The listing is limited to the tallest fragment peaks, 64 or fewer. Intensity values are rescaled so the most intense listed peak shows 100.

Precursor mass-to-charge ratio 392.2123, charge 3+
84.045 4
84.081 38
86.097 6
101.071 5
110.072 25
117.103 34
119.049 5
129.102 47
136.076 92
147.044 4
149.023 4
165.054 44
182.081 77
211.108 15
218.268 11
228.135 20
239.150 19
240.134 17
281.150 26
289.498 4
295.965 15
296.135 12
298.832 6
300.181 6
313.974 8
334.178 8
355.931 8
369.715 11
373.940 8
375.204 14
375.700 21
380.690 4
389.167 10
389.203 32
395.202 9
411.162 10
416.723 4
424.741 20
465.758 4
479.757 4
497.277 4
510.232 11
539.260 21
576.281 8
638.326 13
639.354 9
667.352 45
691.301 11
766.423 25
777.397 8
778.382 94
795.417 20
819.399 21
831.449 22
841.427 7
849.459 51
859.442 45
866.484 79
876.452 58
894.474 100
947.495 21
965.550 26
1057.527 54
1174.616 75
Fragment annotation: y1 +Y = 182.081, y2 +V = 281.150, y5 +TGH = 576.281, y6 +D = 691.301, y7 +K = 819.399, y8 +K = 947.495, b2 +VQ = 228.135, b5++ +KKD = 300.181, b8 +TGH = 894.474, b9++ +V = 497.277, b2-NH3 = 211.108, a8 = 866.484, parent = 1174.616, internal-TGH = 296.135, internal-TGHV = 395.202, internal-DTGH = 411.162, imm Q-NH3 = 84.045, imm K-NH3 = 84.081, imm Q = 101.071, imm H = 110.072, imm Y = 136.076
Peptide call: VQKKDTGHVY, probability 99%
Elemental formula: C52H83N15O16 | Calculated monoisotopic mass: 1173.6142 Da | Error: +0.7 ppm | Share of listed intensity explained: 43% | Bond coverage: 6 of 9 | Protein's organism: Homo sapiens | Neutral mass: 1173.615 Da | Order taken from the database: V1-Q2, T6-H8

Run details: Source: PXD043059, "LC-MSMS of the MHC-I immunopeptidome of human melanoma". Origin (species): Homo sapiens. Experimental condition: extract: MHC class I immunoprecipitated peptides. No protease was added before measurement. MS/MS acquired on orbitrap.